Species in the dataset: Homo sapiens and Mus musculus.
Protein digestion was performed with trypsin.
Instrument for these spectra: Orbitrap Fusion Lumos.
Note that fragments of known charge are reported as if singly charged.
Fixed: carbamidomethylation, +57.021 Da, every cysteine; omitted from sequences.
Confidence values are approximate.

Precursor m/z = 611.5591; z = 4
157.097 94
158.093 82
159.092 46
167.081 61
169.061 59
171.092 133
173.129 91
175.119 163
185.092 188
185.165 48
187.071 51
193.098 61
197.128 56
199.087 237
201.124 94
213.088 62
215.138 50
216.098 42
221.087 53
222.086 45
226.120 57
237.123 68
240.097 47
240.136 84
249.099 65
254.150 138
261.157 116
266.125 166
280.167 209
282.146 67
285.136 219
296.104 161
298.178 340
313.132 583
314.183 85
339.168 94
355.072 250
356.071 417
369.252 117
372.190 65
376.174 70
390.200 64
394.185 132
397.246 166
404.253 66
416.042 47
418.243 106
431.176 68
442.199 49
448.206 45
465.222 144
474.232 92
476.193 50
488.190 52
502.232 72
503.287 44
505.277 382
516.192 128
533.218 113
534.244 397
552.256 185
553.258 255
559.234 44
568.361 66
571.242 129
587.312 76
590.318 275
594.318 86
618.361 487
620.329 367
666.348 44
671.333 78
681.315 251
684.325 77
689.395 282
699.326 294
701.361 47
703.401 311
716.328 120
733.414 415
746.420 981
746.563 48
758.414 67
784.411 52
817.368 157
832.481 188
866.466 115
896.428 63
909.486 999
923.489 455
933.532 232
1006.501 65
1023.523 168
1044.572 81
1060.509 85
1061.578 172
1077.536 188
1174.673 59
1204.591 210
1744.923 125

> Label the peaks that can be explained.
y3 +KEK = 404.253 | y5 +SE = 620.329 | y6 +I = 733.414 | y7 +V = 832.481 | y8 +T = 933.532 | y9 +Q = 1061.578 | y10 +L = 1174.673 | y15 = 1744.923 | b2 +HQ = 266.125 | b3 +Q = 394.185 | b4 +A = 465.222 | b5 +S = 552.256 | b6 +F = 699.326 | y9-17 = 1044.572 | b2-17 = 249.099 | b3-18 = 376.174 | b5-18 = 534.244 | b6-18 = 681.315 | a6 = 671.333 | PSQE internal = 442.199 | PSQEE internal = 571.242 | PSQEEL internal = 684.325

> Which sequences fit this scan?
HQQASFPSQEELQTVISEKEK
Reliability: very strong

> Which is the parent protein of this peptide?
Kinectin (Ktn1, Q61595, Mus musculus), residues 962 to 982 (shared; other genes: 1).

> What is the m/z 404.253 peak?
The peak at m/z 404.253 is assigned to y3, which represents the last 3 residues (KEK), charge 1+.